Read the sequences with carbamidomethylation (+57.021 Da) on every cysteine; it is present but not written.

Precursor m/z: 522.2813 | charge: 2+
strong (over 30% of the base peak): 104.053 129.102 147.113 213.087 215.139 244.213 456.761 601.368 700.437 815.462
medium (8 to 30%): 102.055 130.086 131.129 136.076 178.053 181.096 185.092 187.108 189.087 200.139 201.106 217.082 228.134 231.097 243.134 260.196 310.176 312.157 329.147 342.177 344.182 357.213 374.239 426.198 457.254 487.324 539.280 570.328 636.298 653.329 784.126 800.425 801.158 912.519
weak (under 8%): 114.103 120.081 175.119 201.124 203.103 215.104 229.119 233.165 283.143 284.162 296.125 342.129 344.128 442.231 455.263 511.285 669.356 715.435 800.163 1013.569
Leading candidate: MPDVNLNLK - 0.99
Precursor error: -0.1 ppm; Share of listed intensity explained: 49%; Taxon: Homo sapiens; Stretches of unproven order: none
Interpreted peaks:
immonium M	104.05
y1-18	129.10
y1-17	130.09
y1	147.11
a2	201.11
y2	260.20
PDV internal	312.16
DVN internal	329.15
NLN internal	342.18
b3	344.13
y3-17	357.21
y3	374.24
PDVN internal	426.20
DVNL internal	442.23
NLNL internal	455.26
y8^2+	456.76
y4	487.32
PDVNL internal	539.28
y5	601.37
PDVNLN internal	653.33
y6	700.44
y7	815.46
y8	912.52

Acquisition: Species of origin: Homo sapiens. HEPES/NP-40 lysis, reduction, alkylation, in-solution trypsin digestion, C18 desalting, SCX fractionation, Fe-IMAC phosphopeptide enrichment; EASY-nLC C18 nano-LC on a Q Exactive, positive-mode DDA top-10 HCD, 110 min gradient. Fragment ions were generated by HCD.